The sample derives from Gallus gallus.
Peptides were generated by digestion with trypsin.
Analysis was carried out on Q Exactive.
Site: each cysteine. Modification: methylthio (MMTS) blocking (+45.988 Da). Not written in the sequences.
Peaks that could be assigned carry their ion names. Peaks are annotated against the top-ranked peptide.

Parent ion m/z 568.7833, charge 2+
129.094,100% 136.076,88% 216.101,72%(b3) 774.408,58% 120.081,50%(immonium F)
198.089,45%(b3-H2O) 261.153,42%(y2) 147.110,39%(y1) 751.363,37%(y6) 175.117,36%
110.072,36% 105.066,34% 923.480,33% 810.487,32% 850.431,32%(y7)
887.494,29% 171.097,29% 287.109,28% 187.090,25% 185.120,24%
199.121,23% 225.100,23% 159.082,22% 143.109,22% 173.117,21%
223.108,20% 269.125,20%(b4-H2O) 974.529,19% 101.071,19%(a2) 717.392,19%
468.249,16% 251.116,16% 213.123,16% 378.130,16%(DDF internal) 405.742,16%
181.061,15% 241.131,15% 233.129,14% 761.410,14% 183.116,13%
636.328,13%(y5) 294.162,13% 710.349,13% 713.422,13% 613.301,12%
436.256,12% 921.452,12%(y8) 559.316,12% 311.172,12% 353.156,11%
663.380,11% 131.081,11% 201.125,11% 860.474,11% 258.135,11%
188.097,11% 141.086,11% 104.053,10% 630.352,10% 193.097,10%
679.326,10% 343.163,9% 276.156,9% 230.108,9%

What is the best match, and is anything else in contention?
AGSAVDDFINK
Match probability: 99%

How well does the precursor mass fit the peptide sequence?
Calc. m/z 568.7828, error +1.0 ppm.

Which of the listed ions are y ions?
y1, y2, y5, y6, y7 and y8.